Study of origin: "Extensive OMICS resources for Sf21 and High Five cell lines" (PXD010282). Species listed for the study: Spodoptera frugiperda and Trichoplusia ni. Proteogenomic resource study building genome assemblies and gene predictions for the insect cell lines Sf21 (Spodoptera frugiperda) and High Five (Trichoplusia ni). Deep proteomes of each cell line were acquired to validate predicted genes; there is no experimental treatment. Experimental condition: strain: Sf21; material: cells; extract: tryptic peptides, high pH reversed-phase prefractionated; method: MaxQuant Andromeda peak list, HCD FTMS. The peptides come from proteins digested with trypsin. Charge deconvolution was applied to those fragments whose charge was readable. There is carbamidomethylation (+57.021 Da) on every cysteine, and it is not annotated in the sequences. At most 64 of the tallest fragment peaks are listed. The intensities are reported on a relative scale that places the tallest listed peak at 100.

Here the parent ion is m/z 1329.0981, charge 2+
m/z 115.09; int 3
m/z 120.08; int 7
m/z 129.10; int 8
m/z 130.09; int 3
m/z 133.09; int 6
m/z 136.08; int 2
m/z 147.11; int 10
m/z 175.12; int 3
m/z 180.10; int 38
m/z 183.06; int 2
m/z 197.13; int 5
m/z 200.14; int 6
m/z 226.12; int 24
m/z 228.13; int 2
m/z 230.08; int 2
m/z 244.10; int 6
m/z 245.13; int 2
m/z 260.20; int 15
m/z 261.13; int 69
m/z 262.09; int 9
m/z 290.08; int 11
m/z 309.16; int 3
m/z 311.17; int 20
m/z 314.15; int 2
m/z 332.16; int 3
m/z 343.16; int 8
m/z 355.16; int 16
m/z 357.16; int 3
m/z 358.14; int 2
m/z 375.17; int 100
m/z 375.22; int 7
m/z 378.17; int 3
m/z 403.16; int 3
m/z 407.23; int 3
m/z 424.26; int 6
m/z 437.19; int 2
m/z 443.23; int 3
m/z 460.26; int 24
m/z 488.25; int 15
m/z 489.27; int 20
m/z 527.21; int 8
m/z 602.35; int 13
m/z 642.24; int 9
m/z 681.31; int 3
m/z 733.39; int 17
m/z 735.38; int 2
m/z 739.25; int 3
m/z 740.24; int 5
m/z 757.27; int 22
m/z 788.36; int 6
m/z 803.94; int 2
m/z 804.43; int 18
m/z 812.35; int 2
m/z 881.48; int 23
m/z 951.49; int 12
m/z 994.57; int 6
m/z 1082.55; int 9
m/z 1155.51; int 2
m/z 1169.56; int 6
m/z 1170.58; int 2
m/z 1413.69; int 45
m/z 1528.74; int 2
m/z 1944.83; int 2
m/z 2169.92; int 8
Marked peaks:
120.08: immonium F
129.10: y1-H2O
130.09: y1-NH3
147.11: y1
197.13: b2-CH4SO
200.14: NL-CO internal
226.12: PQ internal
228.13: NL internal
230.08: ND internal
245.13: ML internal
260.20: y2
261.13: b2
262.09: M[+15.9949]N internal
311.17: b3-CH4SO
314.15: PFS-H2O internal
332.16: PFS internal
343.16: LND internal
355.16: PQE internal
357.16: b3-H2O
358.14: b3-NH3
375.17: b3
375.22: y3
424.26: b4-CH4SO
437.19: SMFA internal
460.26: a4
488.25: b4
489.27: y4
527.21: PQEGD internal
602.35: y5
642.24: PQEGDD internal
733.39: y6
804.43: y7
951.49: y8
1082.55: y9
1169.56: y10
1413.69: y12
1528.74: y13
1944.83: y17
2169.92: y19
Proposed peptides:
1. LM[+15.9949]NLPQEGDDDPFSMFAMLNDLK (0.99)
Mods: oxidation on M2
Theoretical neutral mass: 2656.1859 Da
Matched intensity: 77%
Bonds covered: 16 of 22
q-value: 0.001
Residues the ladder does not order: L1-M2, P5-Q6, E7-D10, P12-F13